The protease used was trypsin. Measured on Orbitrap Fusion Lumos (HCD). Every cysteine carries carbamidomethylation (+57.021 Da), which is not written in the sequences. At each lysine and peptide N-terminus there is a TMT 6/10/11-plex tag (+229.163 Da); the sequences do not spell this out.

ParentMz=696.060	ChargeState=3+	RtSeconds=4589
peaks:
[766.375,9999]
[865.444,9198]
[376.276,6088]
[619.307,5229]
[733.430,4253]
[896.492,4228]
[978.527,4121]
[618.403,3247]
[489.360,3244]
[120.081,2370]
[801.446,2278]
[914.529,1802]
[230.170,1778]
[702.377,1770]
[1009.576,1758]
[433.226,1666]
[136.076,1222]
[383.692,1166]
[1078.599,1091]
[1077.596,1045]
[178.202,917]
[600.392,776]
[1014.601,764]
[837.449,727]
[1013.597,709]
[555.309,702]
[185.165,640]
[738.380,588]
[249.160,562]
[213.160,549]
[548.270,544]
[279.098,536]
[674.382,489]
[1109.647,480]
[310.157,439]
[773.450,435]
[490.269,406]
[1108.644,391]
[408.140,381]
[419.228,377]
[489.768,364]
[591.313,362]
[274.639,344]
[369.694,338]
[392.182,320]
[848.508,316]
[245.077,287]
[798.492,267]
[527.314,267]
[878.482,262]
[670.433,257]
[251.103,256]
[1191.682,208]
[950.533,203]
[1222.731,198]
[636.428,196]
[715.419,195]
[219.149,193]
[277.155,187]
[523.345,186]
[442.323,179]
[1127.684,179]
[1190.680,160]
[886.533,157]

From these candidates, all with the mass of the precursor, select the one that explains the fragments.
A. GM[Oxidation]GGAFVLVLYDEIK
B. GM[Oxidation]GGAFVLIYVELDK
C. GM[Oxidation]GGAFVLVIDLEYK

GM[Oxidation]GGAFVLVLYDEIK, candidate A. Count the b and y ions that match: 14 for A, 8 for B and 11 for C.

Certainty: 99%
Peak assignments:
- imm. F, 120.081
- imm. Y, 136.076
- int(VL-CO), 185.165
- int(VL), 213.160
- intact tag, 230.170
- int(DE), 245.077
- int(LY-CO), 249.160
- int(YD-CO), 251.103
- int(LY), 277.155
- int(YD), 279.098
- y1, 376.276
- int(LYD), 392.182
- int(YDE), 408.140
- y2, 489.360
- b4, 548.270
- b5-CH4SO, 555.309
- a5, 591.313
- y3-H2O, 600.392
- y3, 618.403
- b5, 619.307
- b6-CH4SO, 702.377
- y4-H2O, 715.419
- y4, 733.430
- a6, 738.380
- b6, 766.375
- b7-CH4SO, 801.446
- a7, 837.449
- b7, 865.444
- y5-H2O, 878.482
- y5, 896.492
- b8-CH4SO, 914.529
- a8, 950.533
- b8, 978.527
- y6, 1009.576
- b9-CH4SO, 1013.597
- b9-CH4SO+i, 1014.601
- b9, 1077.596
- b9+i, 1078.599
- y7, 1108.644
- y7+i, 1109.647
- b10, 1190.680
- b10+i, 1191.682